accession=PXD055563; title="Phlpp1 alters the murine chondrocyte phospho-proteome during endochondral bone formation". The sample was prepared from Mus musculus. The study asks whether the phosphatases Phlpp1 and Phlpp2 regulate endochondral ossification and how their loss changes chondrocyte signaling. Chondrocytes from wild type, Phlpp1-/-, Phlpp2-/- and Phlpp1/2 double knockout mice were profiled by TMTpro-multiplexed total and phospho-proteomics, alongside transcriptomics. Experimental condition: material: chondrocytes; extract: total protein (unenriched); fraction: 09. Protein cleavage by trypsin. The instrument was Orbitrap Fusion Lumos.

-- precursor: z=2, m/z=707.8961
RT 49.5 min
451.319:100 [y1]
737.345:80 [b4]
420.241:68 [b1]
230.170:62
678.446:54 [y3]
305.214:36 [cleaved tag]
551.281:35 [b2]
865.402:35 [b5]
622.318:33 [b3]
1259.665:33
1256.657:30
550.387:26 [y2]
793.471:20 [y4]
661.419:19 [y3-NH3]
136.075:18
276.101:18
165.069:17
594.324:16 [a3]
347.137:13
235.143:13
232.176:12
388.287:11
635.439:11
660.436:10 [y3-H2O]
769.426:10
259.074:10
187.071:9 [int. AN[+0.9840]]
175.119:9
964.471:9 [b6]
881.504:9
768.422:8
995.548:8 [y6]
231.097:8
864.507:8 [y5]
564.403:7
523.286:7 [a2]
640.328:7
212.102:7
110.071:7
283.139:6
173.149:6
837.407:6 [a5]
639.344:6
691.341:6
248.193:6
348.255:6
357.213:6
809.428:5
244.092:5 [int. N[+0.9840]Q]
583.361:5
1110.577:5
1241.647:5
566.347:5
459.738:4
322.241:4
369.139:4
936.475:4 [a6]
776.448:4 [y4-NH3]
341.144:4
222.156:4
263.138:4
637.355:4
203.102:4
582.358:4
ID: [+304.2071]-DMAN[+0.9840]QVK[+304.2071]
Chance of being right: 99%
Not ruled out: none
PTMs: a TMTpro tag on the N-terminus, deamidation on N4 and a TMTpro tag on K7
Formula: C48[13C]14H105N11[15N]4O19S
Theoretical neutral mass: 1413.7783 Da
Share of listed intensity explained: 58%
Cleavages seen: 6 of 6
Source protein: Parkinson disease protein 7 homolog (Park7, Q99LX0)
Protein's organism: Mus musculus
Observed mass: 1413.778 Da